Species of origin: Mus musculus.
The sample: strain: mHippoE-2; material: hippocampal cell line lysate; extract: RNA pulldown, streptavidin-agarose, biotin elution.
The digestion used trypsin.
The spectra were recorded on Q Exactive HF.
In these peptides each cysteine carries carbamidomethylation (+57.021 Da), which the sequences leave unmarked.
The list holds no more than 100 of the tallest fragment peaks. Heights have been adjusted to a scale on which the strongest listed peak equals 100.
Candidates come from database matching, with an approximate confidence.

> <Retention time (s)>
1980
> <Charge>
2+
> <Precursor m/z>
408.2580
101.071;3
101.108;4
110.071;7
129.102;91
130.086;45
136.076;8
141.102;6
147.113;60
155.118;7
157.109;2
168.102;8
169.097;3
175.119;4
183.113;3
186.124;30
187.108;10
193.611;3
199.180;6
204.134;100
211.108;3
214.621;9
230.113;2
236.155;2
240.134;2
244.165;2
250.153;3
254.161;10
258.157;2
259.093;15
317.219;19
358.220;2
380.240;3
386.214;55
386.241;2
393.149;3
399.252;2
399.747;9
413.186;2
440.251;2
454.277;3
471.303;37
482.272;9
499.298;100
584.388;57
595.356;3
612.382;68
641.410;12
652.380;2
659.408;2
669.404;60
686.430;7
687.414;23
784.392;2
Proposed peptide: RTQLLGK - 99%
Calculated mass: 814.5025 Da | Error: -1.3 ppm | Cleavages seen: 6 of 6 | Order not fixed by the main ion series: none
Identified fragments: 499.298 is b4; 204.134 is y2; 129.102 is y1-H2O; 612.382 is b5; 669.404 is b6; 147.113 is y1; 584.388 is a5; 386.214 is b3; 130.086 is y1-NH3; 471.303 is a4; 186.124 is y2-H2O; 317.219 is y3; 641.410 is a6; 187.108 is y2-NH3; 399.747 is precursor-NH3++; 482.272 is b4-NH3; 101.108 is imm. K; 595.356 is b5-NH3; 101.071 is imm. Q; 250.153 is b4++; 399.252 is precursor-H2O++; 358.220 is a3; 659.408 is y6; 652.380 is b6-NH3; 230.113 is internal TQ; 258.157 is b2